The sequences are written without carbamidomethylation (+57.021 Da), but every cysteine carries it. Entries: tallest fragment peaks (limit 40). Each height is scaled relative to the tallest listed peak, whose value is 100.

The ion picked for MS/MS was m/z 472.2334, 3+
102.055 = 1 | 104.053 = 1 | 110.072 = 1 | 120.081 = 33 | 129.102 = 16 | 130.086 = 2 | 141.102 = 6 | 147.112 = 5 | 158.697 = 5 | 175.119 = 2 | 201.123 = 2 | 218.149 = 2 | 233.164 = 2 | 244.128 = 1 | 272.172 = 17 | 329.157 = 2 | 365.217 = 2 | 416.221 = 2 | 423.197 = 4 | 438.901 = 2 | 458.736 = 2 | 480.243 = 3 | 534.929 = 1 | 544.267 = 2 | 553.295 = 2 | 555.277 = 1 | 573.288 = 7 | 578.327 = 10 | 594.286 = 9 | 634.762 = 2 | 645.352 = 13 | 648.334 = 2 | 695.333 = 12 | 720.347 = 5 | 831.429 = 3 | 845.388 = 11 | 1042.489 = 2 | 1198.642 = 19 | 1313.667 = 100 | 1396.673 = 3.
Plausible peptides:
- SKLDEFTNDFAK - 99%
Calculated mass: 1413.6776 Da | Precursor error: +0.5 ppm | Matched intensity: 32% | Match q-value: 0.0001 | Taxon: Homo sapiens | Order not shown by the fragments: S1-E5
Explained peaks:
mz,ion
120.081,immonium F
129.102,y1-H2O
695.333,y6
594.286,y5
573.288,b5
147.112,y1
720.347,b6
480.243,y4
130.086,y1-NH3
365.217,y3
218.149,y2
201.123,y2-NH3
555.277,b5-H2O
102.055,immonium E

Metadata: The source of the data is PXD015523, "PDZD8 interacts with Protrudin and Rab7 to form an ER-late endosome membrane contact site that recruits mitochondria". Sampled organism(s): Homo sapiens. Experimental condition: strain: HCT116; material: cells; treatment: DSP crosslinking; extract: immunoprecipitation, on-bead tryptic digest. Peptides were generated by digestion with trypsin. Data were collected on Q Exactive Plus. Note that fragments of known charge are reported as if singly charged.